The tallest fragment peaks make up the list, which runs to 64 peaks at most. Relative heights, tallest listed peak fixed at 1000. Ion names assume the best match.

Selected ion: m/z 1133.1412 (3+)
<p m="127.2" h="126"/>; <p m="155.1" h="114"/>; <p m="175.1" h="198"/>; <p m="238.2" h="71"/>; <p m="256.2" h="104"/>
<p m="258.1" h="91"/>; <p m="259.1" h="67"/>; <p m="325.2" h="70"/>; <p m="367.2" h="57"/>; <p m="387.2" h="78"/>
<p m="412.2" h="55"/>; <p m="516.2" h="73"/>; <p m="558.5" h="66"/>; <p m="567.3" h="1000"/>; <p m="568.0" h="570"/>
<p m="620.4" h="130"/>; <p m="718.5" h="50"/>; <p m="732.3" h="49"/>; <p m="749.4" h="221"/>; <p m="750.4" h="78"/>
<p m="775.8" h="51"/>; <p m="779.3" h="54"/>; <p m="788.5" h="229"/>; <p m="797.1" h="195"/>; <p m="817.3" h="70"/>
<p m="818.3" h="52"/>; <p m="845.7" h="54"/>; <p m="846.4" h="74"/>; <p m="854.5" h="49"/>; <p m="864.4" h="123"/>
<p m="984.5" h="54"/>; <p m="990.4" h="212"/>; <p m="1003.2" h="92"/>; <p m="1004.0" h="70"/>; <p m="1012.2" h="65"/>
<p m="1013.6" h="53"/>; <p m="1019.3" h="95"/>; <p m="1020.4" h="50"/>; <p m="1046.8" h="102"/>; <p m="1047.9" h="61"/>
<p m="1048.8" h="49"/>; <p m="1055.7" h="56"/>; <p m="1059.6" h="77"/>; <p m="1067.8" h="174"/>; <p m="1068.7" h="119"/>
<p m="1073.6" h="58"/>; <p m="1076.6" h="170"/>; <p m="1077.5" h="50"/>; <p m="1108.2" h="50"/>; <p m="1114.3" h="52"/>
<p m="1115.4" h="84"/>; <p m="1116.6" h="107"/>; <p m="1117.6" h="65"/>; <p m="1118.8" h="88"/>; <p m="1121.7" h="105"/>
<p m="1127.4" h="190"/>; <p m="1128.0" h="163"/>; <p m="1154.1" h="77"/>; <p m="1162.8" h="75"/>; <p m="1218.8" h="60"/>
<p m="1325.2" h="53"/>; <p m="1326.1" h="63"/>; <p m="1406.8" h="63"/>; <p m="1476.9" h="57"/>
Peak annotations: a2 127.2, b2 155.1, y1 175.1, b3-H2O 238.2, b3 256.2, y2-H2O 258.1, b4-H2O 325.2, b5-H2O 412.2, y10++ 567.3, y6 620.4, y7-NH3 732.3, y7 749.4, y7 isotope 750.4, y14++ 797.1, y8-H2O 846.4, y15++ 854.5, y8 864.4, y26+++ 990.4, y18++ 1012.2, y27+++ 1019.3, y19++ 1076.6, y10-NH3 1116.6, y10-NH3 isotope 1117.6, prec-H2O+++ 1127.4, y21++ 1162.8, b24++ 1325.2
Ranking:
1) GPTSSPC[+57.0215]EEEGDEGEEDRTSDLRDEASSVTR (90%)
Calculated monoisotopic mass: 3396.4132 Da
Matched intensity: 53%
Cleavages seen: 14 of 30
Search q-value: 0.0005
Organism: Homo sapiens
Precursor neutral mass: 3396.402 Da
Order not fixed by the main ion series: G1-P2, P6-E10, G11-D12, G14-E16, R18-D21, L22-R23, A26-T30

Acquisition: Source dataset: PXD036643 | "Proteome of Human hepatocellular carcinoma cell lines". The biological material was derived from Homo sapiens. Proteomic profiling of nine commonly used hepatocellular carcinoma cell lines, with each cell line's digest fractionated by high-pH reversed-phase chromatography into six fractions and analysed by data-dependent LC-MS/MS. The aim is a proteome overview of the cell lines and a spectral library for DIA quantification. The runs here are the six fractions of one replicate of the HCCLM3 cell line. Recorded for this sample: run type: fraction series; strain: HCCLM3; material: cultured cells; health: hepatocellular carcinoma; medium: DMEM with 10% fetal bovine serum; extract: whole-cell lysate tryptic peptides, high-pH reversed-phase fractionated; fraction: 1. Protein digestion was performed with trypsin. Mass spectrometer: Q Exactive HF. Fragmentation method: HCD. Fragments were measured at unit resolution, so match them within 0.5 m/z.